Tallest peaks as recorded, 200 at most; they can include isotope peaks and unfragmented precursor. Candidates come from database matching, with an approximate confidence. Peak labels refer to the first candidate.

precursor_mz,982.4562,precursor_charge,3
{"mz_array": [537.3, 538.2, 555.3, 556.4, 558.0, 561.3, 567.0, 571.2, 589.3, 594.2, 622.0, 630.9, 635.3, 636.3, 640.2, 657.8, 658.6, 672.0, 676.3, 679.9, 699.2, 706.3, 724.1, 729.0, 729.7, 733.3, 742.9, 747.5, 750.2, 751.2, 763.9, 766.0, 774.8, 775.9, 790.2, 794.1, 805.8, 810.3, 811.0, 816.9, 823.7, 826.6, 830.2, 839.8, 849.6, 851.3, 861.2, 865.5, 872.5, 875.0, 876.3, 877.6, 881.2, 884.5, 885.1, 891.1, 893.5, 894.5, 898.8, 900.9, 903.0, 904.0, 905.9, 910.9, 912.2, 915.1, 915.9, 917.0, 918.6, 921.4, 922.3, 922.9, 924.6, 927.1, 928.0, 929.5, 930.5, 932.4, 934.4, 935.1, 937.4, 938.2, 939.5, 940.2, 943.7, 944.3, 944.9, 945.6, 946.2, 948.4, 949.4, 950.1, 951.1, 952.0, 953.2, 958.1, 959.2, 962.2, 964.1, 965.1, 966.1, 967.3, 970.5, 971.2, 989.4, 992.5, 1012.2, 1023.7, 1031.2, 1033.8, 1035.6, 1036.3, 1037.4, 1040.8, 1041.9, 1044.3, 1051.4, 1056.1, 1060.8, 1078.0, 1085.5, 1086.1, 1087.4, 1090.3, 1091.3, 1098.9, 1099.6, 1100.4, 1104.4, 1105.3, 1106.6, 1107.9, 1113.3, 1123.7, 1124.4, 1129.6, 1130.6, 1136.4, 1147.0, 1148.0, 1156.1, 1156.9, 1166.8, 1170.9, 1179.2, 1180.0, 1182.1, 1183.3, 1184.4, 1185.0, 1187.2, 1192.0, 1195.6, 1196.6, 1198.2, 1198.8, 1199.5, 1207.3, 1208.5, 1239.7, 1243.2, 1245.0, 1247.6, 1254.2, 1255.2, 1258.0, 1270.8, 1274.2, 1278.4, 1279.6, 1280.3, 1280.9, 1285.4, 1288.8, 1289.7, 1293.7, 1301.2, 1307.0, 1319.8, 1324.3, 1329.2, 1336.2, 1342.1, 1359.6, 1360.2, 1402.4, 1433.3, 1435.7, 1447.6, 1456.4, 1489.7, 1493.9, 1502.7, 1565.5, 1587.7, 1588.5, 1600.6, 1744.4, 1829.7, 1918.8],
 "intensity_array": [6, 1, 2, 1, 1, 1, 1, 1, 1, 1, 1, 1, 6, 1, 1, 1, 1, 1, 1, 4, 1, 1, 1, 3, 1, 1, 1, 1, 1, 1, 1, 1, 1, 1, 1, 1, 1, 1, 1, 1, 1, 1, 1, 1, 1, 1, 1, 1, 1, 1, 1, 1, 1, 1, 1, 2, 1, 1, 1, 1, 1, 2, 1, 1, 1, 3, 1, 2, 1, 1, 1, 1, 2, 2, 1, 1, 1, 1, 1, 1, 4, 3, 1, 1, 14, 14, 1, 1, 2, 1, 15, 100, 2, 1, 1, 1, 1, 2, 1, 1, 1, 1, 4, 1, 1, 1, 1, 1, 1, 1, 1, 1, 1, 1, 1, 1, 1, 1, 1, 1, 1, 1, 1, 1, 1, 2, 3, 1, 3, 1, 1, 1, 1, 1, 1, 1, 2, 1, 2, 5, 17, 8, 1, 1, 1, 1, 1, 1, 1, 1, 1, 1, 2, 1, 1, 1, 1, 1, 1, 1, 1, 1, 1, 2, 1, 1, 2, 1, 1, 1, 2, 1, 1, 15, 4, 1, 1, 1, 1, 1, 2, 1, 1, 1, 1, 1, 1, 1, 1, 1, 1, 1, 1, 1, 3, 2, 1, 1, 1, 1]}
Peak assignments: 635.3: y5; 679.9: y11^2; 1104.4: b11; 1587.7: b16; 1098.9: b21^2; 1156.1: b22^2; 924.6: b26^3; 537.3: y5-H3PO4; 1288.8: b25-H3PO4^2; 950.1: precursor-H3PO4^3; 538.2: y5-H3PO4 M+1; 636.3: y5 M+1; 1105.3: b11 M+1
Best hit: (-17.03)-QGPVSHSATQQPVTADKQQSHDPVS(+79.97)PR
Estimated probability: 98%
Modifications: cyclisation to pyroglutamate on the N-terminus and phosphorylation on S25; Chemical formula: C120H190N39O46P; Calculated monoisotopic mass: 2944.3465 Da; Precursor mass error: +0.1 ppm; Share of listed intensity explained: 40%; Source protein: WW domain-containing adapter protein with coiled-coil (Wac, Q924H7); Residues: 487-513; Species: Mus musculus; Precursor neutral mass: 2944.347 Da

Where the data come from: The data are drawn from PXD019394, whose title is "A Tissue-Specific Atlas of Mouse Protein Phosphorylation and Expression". Organism(s): Mus musculus. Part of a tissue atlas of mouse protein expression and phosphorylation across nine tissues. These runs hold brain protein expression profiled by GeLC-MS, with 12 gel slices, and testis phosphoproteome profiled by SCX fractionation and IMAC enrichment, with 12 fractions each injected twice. Conditions of this sample: run type: fraction series; material: testis; extract: phosphopeptides, SCX-IMAC enrichment; fraction: 11. Enzyme used for proteolysis: trypsin. Note that the data were acquired on LTQ Orbitrap with CID fragmentation. Expect fragment mass errors of up to 0.5 m/z.